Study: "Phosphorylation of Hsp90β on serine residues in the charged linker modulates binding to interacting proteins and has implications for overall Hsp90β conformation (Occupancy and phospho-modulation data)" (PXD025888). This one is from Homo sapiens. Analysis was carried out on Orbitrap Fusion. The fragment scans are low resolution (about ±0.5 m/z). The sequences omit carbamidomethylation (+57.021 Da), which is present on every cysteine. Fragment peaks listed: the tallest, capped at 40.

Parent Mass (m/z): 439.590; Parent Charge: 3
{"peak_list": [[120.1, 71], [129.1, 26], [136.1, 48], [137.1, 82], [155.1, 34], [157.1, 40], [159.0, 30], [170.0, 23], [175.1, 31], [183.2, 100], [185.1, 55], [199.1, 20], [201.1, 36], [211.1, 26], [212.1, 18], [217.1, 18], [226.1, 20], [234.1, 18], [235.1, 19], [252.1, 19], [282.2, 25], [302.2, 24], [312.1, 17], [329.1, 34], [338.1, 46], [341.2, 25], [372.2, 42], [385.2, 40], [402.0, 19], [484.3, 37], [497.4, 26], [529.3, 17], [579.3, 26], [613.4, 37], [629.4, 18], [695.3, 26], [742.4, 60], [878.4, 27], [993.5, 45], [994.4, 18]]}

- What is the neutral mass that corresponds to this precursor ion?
  The value is 1315.748 Da, the product of (m/z − 1.00728) and 3.

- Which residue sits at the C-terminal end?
  R, that is, arginine.

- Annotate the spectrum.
  a2	183.2
y1	185.1
b2	211.1
y6(2+)	372.2
y3	385.2
y10(3+)	402.0
y4	484.3
y8(2+)	497.4
y5	613.4
y6	742.4
y7	878.4
y8	993.5
y8 iso1	994.4

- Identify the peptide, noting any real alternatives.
  LPIDK[+8.0142]EEVSLR[+10.0083]
Confidence: near certain

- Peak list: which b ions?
  b2.

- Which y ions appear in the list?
  y1, y3, y4, y5, y6, y7, y8 and y10.

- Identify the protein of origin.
  Structural maintenance of chromosomes protein 3 (SMC3, Q9UQE7), residues 89 to 99.

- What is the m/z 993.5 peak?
  m/z: 993.5 | Ion: y8 | Description: the last 8 residues (DKEEVSLR), charge 1+